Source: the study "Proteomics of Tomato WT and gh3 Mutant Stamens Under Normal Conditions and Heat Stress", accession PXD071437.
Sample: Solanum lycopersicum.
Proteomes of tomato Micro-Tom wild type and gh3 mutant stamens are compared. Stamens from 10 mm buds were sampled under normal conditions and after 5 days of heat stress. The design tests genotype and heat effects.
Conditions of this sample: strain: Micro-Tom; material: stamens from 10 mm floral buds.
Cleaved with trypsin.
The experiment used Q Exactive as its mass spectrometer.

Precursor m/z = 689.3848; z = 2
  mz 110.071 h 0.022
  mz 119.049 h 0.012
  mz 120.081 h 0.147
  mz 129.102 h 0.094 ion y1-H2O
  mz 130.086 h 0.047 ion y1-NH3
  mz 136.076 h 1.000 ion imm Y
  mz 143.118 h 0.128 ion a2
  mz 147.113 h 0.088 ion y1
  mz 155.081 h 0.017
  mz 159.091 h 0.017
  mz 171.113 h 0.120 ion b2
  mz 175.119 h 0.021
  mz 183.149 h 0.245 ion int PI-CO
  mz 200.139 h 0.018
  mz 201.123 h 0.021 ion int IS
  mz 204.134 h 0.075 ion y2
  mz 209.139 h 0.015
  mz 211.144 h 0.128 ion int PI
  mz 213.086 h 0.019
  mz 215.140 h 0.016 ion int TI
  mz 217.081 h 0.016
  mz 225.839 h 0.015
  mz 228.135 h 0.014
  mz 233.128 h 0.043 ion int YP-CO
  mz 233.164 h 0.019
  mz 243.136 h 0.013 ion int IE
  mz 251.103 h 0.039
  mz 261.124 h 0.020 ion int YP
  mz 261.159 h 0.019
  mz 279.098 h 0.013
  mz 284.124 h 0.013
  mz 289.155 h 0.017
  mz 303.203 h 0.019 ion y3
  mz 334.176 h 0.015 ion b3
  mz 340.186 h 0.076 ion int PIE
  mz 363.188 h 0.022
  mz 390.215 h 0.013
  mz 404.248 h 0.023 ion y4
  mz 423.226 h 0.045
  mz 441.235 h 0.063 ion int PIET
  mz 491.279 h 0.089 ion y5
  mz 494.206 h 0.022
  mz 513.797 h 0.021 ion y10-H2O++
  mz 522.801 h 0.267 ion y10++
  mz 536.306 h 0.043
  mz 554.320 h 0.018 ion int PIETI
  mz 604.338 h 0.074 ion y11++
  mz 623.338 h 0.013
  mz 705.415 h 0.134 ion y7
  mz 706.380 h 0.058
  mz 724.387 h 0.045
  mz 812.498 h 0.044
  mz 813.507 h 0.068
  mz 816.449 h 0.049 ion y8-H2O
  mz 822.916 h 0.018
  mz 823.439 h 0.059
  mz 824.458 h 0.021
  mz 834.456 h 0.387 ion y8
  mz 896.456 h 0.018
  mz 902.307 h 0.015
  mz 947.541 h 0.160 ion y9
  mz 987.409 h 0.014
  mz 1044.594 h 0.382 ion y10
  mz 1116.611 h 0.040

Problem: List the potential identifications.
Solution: GLYPIETISTVGK - 0.99

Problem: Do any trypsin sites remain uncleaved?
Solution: No missed sites.

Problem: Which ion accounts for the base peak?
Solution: m/z 136.076: imm Y, the immonium ion of tyrosine.